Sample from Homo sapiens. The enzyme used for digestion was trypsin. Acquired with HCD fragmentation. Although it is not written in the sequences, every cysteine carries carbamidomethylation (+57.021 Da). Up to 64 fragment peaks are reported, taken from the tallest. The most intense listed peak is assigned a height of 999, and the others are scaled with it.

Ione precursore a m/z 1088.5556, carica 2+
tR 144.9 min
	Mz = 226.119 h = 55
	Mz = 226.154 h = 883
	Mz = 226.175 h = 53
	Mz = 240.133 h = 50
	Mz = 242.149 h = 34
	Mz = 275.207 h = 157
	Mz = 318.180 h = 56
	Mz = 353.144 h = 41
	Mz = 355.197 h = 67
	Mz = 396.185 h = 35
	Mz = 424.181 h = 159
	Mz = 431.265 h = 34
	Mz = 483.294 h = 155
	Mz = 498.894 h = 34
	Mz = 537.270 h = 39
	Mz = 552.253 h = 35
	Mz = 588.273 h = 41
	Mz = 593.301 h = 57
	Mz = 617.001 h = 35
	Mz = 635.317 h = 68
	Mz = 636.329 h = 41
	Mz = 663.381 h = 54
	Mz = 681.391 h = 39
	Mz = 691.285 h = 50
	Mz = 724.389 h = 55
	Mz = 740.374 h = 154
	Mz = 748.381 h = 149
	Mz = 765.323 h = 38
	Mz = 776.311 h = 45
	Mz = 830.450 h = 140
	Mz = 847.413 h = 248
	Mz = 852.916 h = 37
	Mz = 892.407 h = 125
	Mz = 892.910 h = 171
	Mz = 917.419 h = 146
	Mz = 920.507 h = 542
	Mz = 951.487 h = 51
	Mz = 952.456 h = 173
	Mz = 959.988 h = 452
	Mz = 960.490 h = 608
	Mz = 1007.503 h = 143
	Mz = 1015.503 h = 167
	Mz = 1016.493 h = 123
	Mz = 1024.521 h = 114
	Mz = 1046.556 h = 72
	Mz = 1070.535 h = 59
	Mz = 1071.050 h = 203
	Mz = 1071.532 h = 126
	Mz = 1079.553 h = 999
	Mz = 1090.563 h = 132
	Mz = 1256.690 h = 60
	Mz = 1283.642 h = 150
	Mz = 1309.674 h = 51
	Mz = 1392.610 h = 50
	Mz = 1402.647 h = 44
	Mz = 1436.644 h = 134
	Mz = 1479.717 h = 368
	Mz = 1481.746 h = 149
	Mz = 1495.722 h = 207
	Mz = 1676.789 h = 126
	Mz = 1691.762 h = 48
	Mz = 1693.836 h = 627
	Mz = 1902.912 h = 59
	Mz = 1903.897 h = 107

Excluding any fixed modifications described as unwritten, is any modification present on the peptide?
No reportable modification.

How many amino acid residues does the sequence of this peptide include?
It has 18 residues.

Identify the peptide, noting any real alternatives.
EKPKPTPDYLMQLMNDKK (prob. 0.99)

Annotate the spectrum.
226.154	int. KP
240.133	b2-H2O+
242.149	int. QL
275.207	y2+
355.197	b3+
483.294	b4+
635.317	y5+
636.329	int. PKPTPD
663.381	b6-H2O+
681.391	b6+
847.413	y14++
951.487	y16-NH3++
959.988	y16++
960.490	y16++ 13C
1007.503	y8+
1015.503	b17++
1079.553	prec-H2O++
1283.642	y10+
1495.722	y12+
1676.789	y14-NH3+
1693.836	y14+

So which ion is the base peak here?
The m/z 1079.553 peak is prec-H2O++, meaning the whole peptide after loss of water.

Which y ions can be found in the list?
y2, y5, y8, y10, y12, y14 and y16.

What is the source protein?
KH domain-containing RNA-binding protein QKI (QKI, Q96PU8), residues 9 to 26.

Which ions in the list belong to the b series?
b3, b4, b6 and b17.